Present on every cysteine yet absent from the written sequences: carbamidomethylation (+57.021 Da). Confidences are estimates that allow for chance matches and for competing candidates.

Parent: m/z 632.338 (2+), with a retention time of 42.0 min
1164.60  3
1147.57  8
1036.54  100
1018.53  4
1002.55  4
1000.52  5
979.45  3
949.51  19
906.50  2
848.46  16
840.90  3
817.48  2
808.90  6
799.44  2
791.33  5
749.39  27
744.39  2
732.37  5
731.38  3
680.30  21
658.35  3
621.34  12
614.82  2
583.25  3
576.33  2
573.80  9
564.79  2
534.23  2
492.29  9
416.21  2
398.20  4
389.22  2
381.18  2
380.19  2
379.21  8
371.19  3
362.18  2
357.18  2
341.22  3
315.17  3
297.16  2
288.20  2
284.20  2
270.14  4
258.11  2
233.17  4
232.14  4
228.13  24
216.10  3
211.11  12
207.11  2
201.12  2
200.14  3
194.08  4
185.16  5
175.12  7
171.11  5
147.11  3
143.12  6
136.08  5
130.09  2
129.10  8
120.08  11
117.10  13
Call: VQSTVQEIFGR (prob. 0.98)
PTMs: none
Intensity explained: 68%
Precursor neutral mass: 1262.661 Da
Order taken from the database: none
Marked peaks: 120.08: immonium F, 175.12: y1+, 200.14: a2+, 201.12: internal TV, 211.11: b2-NH3+, 216.10: internal QS, 228.13: b2+, 232.14: y2+, 258.11: internal QE, 297.16: b3-H2O+, 315.17: b3+, 357.18: internal VQE, 362.18: y3-NH3+, 371.19: internal QEI, 379.21: y3+, 398.20: b4-H2O+, 416.21: b4+, 492.29: y4+, 573.80: y10-H2O++, 621.34: y5+, 731.38: y6-H2O+, 732.37: y6-NH3+, 749.39: y6+, 848.46: y7+, 949.51: y8+, 1018.53: y9-H2O+, 1036.54: y9+, 1147.57: y10-NH3+, 1164.60: y10+

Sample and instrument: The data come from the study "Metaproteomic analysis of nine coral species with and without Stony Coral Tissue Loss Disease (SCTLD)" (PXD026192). Coral skeleton with tissue was lysed in 5% SDS by brushing and tip sonication, then reduced (DTT), alkylated (CAA) and trypsin-digested on micro S-traps; label-free bottom-up LC-MS/MS on an Orbitrap Fusion Lumos. Sample conditions: organism: Dichocoenia stokesii; material: coral nubbin (tissue with skeleton). Protease: trypsin. The measurements were made on Orbitrap Fusion Lumos.